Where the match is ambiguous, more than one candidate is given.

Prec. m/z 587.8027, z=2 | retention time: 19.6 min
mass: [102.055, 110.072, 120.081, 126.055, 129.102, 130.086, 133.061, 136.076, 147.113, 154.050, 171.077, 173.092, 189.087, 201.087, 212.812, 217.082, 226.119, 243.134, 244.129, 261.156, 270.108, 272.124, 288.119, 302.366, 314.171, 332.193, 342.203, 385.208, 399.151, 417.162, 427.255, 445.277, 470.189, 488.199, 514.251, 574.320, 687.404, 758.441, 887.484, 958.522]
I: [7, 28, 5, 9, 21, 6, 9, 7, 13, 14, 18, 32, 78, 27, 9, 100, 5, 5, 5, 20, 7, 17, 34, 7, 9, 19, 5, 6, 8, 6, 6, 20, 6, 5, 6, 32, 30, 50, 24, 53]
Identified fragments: Imm-E = 102.06 | y1-H2O = 129.10 | y1-NH3 = 130.09 | y1 = 147.11 | int. EA-CO = 173.09 | a2 = 189.09 | int. EA = 201.09 | b2 = 217.08 | int. IE = 243.13 | y2-NH3 = 244.13 | y2 = 261.16 | b3-H2O = 270.11 | int. AEA = 272.12 | b3 = 288.12 | int. EAI = 314.17 | y3 = 332.19 | int. AEAI = 385.21 | b4-H2O = 399.15 | b4 = 417.16 | int. AIEL = 427.26 | y4 = 445.28 | b5-H2O = 470.19 | b5 = 488.20 | y5 = 574.32 | y6 = 687.40 | y7 = 758.44 | y8 = 887.48 | y9 = 958.52
Sequence: SEAEAIELANK
Confidence: almost certain, 99%
Other candidates: -
Modified residues: none
Elemental formula: C49H83N13O20
Theoretical neutral mass: 1173.5877 Da
Error: +2.6 ppm
Matched intensity: 84%
Protein: Carbamoyl phosphate synthase large chain (carB, A0AAN5KRW8)
Position in protein: 694-704
Organism: Legionella pneumophila
Precursor neutral mass: 1173.591 Da
Order not shown by the fragments: S1-E2

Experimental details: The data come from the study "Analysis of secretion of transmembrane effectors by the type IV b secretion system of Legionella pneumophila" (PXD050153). The sample was obtained from Legionella pneumophila. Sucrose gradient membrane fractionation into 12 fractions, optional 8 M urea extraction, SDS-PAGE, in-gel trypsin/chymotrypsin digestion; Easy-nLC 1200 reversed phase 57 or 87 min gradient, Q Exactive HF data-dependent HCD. The digestion used trypsin. The fragments were produced by HCD.